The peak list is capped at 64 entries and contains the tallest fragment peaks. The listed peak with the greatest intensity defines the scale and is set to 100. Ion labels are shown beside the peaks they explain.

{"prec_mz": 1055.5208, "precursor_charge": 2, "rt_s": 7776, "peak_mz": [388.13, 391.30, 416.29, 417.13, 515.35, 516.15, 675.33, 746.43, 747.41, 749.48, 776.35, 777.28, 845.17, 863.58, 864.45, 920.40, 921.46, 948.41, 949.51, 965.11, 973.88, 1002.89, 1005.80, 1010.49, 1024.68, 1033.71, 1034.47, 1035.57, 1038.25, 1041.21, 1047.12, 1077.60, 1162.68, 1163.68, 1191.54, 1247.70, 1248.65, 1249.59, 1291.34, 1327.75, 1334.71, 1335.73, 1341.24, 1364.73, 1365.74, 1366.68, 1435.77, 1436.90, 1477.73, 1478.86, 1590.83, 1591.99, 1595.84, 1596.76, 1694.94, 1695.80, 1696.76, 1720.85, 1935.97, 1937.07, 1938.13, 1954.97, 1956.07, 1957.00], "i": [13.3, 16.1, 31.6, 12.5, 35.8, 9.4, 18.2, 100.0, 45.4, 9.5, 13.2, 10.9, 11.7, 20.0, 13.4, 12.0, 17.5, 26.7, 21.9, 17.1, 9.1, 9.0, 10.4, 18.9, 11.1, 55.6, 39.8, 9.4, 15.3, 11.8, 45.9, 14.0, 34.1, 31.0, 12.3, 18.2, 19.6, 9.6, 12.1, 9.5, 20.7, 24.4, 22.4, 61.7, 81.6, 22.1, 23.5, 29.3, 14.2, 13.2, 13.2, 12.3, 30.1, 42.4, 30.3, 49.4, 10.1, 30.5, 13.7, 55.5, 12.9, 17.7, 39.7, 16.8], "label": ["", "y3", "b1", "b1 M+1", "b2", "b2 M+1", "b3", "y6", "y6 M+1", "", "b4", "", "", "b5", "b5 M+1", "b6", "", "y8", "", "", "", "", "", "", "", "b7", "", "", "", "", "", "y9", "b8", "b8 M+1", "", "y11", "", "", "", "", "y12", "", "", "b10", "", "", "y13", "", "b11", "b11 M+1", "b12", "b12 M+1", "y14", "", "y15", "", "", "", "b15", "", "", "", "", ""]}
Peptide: [+229.1629]-WVC[+57.0215]TSGLESDLLETDR, probability 99%
Mods: a TMT 6/10/11-plex tag on the N-terminus and carbamidomethylation on C3; Chemical formula: C87[13C]4H145N22[15N]O32S; Precursor error: +0.9 ppm; Backbone bonds with an ion: 13 of 15; Protein: urocanate hydratase (PAPYR_5116, A0ABQ8UQS3); Protein's organism: Paratrimastix pyriformis

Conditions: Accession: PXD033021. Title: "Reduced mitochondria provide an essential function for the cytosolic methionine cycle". The sample was prepared from Paratrimastix pyriformis. Experimental condition: material: cells; tmt channels: differential centrifugation subcellular fractions (LOPIT). Protease for the digest: trypsin. Instrument and fragmentation method: Orbitrap Fusion, CID. Fragment tolerance: 0.5 m/z.